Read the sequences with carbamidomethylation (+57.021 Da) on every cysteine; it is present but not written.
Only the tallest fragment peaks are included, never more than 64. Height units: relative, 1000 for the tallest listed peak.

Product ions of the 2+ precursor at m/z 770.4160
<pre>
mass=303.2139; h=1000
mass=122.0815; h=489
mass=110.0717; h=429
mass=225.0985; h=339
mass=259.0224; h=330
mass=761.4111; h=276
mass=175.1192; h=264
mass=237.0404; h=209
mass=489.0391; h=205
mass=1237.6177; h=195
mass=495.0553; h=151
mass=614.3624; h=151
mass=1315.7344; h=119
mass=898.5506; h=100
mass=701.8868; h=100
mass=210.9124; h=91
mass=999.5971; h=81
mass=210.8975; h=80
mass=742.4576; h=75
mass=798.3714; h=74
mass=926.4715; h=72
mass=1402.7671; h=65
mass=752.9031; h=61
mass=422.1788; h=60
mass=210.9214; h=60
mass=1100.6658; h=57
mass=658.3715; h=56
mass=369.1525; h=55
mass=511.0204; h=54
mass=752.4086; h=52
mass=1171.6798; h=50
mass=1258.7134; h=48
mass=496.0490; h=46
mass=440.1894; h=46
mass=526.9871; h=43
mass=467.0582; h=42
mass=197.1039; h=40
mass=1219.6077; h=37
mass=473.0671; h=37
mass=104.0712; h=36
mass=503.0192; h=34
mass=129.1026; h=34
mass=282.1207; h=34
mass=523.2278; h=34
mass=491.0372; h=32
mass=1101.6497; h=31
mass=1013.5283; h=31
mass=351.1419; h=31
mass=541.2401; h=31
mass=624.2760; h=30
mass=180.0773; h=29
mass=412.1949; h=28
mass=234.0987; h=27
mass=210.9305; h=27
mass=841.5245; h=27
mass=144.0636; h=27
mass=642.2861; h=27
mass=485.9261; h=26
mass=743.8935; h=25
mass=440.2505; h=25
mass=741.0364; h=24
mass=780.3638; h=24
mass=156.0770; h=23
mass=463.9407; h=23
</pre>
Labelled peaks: y1 +R (175.1192); y2 +K (303.2139); y5 +PVD (614.3624); y6 +K (742.4576); y7 +V (841.5245); y8 +G (898.5506); y9 +T (999.5971); y11 +AT (1171.6798); y12 +S (1258.7134); y13 +G (1315.7344); y13++ (658.3715); y14 +S (1402.7671); y14++ (701.8868); b2 +HS (225.0985); b3 +G (282.1207); b4 +S (369.1525); b5 +A (440.1894); b6 +T (541.2401); b7 +T (642.2861); b9 +GV (798.3714); b10 +K (926.4715); b13 +PVD (1237.6177); b4-H2O (351.1419); b5-H2O (422.1788); b6-H2O (523.2278); b7-H2O (624.2760); b9-H2O (780.3638); b13-H2O (1219.6077); a2 (197.1039); a5 (412.1949); prec-H2O++ (761.4111); int(KPVD) (440.2505); Imm-H (110.0717)
Sequence: HSGSATTGVKPVDKR (secure, 99%)
Mods: none
Elemental formula: C64H110N22O22
Monoisotopic mass: 1538.8165 Da
Precursor error: +0.6 ppm
Share of listed intensity explained: 62%
Cleavages seen: 12 of 14
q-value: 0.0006
Neutral mass: 1538.817 Da

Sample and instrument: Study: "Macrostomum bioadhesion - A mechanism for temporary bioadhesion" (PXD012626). Organism(s): Macrostomum lignano. Proteins were cut into peptides with trypsin. Instrument used: Q Exactive. Fragmentation used: HCD.